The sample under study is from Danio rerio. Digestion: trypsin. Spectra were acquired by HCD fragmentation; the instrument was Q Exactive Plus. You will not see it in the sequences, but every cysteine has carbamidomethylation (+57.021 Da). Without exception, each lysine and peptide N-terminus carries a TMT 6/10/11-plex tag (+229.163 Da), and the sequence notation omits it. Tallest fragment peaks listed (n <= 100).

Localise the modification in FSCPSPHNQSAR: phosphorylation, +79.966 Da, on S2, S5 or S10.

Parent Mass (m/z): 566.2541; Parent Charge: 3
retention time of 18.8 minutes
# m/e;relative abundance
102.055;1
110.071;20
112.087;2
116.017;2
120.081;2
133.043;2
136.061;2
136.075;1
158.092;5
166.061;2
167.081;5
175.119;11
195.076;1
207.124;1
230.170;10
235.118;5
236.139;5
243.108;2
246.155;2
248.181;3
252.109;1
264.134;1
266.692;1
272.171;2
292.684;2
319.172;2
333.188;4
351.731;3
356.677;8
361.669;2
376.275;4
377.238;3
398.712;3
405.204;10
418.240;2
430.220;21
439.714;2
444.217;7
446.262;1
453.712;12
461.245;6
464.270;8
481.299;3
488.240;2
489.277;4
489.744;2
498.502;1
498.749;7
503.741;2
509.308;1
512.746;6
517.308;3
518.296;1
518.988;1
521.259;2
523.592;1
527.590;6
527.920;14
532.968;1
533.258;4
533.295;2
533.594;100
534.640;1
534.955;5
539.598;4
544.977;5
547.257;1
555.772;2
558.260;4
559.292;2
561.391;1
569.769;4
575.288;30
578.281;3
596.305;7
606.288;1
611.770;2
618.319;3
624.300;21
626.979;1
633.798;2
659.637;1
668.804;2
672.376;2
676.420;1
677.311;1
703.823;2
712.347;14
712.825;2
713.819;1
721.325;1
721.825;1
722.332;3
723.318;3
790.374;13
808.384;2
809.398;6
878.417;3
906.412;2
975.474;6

Site assignment: S5 (FSCPS[Phospho]PHNQSAR). Putting the modification on S5 matches b2+ at 464.270 and b3+ at 624.300; putting it on S2 does not. The fragment evidence, y7++ at 405.204, y5+ at 575.288 and y6+ at 712.347, agrees with S5 but not with S10.

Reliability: 99%
What each peak is: 110.071 = imm(H), 112.087 = imm(R-NH3), 120.081 = imm(F), 133.043 = imm(C(cam)), 158.092 = y1-NH3+, 175.119 = y1+, 207.124 = PH-CO internal, 230.170 = tag ion, 235.118 = PH internal, 243.108 = NQ internal, 246.155 = y2+, 252.109 = HN internal, 333.188 = y3+, 356.677 = y6++, 377.238 = b1+, 405.204 = y7++, 439.714 = y8-H3PO4++, 444.217 = y4-NH3+, 446.262 = b2-H2O+, 461.245 = y4+, 464.270 = b2+, 488.240 = y9-H3PO4++, 512.746 = b7-H3PO4++, 533.594 = precursor-H3PO4+++, 558.260 = y5-NH3+, 569.769 = b8-H3PO4++, 575.288 = y5+, 596.305 = a3+, 606.288 = b3-H2O+, 611.770 = y11-H3PO4++, 624.300 = b3+, 633.798 = b9-H3PO4++, 677.311 = b10-H3PO4++, 712.347 = y6+, 712.825 = b11-H3PO4++, 790.374 = b5-H3PO4+, 809.398 = y7+, 878.417 = y8-H3PO4+, 975.474 = y9-H3PO4+